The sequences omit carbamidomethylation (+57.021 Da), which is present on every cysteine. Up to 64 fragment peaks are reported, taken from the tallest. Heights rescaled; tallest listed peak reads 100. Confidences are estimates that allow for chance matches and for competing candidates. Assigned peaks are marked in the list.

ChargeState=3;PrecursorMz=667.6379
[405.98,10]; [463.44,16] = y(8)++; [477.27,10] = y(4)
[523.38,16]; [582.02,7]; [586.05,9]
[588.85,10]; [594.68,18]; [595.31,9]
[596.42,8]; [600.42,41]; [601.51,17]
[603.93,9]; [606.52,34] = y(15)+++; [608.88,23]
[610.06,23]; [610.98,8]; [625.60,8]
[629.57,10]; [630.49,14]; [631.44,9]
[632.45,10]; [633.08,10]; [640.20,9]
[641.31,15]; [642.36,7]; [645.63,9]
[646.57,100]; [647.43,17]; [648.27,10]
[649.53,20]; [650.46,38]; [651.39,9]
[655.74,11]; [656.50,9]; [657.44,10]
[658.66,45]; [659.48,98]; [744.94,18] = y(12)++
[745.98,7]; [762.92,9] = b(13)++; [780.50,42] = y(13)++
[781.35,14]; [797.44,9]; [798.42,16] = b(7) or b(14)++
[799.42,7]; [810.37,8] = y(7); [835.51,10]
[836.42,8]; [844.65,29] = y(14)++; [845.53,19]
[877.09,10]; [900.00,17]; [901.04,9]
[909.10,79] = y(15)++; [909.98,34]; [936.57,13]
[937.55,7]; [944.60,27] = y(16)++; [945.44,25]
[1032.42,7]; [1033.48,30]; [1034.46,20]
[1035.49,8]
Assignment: LAEQAERYDDM[+15.9949]ADAMKK
P(correct): 98%
Modifications: oxidation on M11
Molecular formula: C82H133N23O31S2
Theoretical neutral mass: 1999.8979 Da
Explained intensity: 24%
Bonds covered: 8 of 16
From protein: 14-3-3 protein zeta (CGI_10014966, K1P9N7)
Position in protein: 14-30

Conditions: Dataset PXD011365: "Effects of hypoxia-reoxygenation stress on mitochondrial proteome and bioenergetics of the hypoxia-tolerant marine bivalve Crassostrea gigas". The sample material stems from Magallana gigas. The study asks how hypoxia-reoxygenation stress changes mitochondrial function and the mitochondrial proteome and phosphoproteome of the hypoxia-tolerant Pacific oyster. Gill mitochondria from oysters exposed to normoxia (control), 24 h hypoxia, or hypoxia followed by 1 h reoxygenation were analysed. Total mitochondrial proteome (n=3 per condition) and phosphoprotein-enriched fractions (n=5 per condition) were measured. Conditions of this sample: material: gill mitochondria; extract: phosphoprotein-enriched mitochondrial proteins. The peptides come from proteins digested with trypsin. The fragment scans are low resolution (about ±0.5 m/z).